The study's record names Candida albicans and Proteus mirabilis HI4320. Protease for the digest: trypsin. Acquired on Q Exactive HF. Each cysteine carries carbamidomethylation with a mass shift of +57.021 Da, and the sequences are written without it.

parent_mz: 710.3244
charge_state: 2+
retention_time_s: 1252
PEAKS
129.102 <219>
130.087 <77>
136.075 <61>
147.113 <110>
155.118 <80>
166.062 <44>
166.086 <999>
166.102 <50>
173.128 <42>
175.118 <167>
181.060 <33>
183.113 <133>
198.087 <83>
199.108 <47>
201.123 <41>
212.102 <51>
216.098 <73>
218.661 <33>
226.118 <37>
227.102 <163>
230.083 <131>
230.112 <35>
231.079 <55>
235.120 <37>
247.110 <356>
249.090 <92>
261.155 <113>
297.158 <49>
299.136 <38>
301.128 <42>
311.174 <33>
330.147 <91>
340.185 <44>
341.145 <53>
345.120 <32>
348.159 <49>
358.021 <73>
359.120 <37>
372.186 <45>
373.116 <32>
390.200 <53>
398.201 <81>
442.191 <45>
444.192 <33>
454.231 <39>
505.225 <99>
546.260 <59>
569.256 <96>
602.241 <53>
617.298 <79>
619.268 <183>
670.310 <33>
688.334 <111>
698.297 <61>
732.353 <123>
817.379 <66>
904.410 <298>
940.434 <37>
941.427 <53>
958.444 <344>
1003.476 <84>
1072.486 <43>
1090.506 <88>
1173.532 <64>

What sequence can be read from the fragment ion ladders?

Precursor (2+) at m/z 710.3244: neutral mass 1418.634 Da.

y series, C-terminal residue first, counted from water plus a proton (19.018):
y1 147.113: +128.095 = K
y2 261.155: +114.042 = N
y3 390.200: +129.045 = E
y4 505.225: +115.025 = D
y5 619.268: +114.043 = N
y6 732.353: +113.085 = L/I
y8 958.444: +226.091 = a gap that may be E + P (this step gives no order)
y9 1072.486: +114.042 = N
y10 1173.532: +101.046 = T
Subtracting the last y ion from MH+: 246.11 = a gap that may be M(+15.99) + V (this step gives no order)

In the b series, reading runs from the N-terminus and begins at a proton (1.007):
b2 247.110: +246.103 = a gap that may be M(+15.99) + V (this step gives no order)
b3 348.159: +101.049 = T

Combined: [246.103]TN[226.091]LNDENK. These steps give only the mass of each gap. Each L may be isoleucine.

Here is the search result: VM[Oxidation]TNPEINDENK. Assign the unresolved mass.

246.103 Da is VM[Oxidation], whose residues add up to 246.104.
226.091 Da is PE, whose residues add up to 226.095.
Whole peptide: calculated 1418.635 Da, measured 1418.634.

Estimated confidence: 99%
Interpreted peaks: 247.110 b2; 958.444 y8; 129.102 y1-H2O; 619.268 y5; 183.113 b2-CH4SO; 732.353 y6; 261.155 y2; 147.113 y1; 505.225 y4; 569.256 internal-PEIND; 330.147 b3-H2O; 398.201 b4-CH4SO; 130.087 y1-NH3; 1173.532 y10; 698.297 internal-PEINDE; 341.145 internal-NPE; 390.200 y3; 941.427 y8-NH3; 602.241 y5-NH3; 348.159 b3; 372.186 y3-H2O; 442.191 internal-TNPE; 340.185 internal-PEI; 1072.486 y9; 454.231 internal-NPEI; 940.434 y8-H2O; 359.120 internal-NDE; 444.192 b4-H2O
Likely co-fragmented peptide: VTQSVSEAAAQGDR, charge 2, m/z 709.85; its peaks: 175.118 y1; 201.123 b2; 546.260 y5; 617.298 y6; 688.334 y7; 817.379 y8; 904.410 y9; 1003.476 y10; 1090.506 y11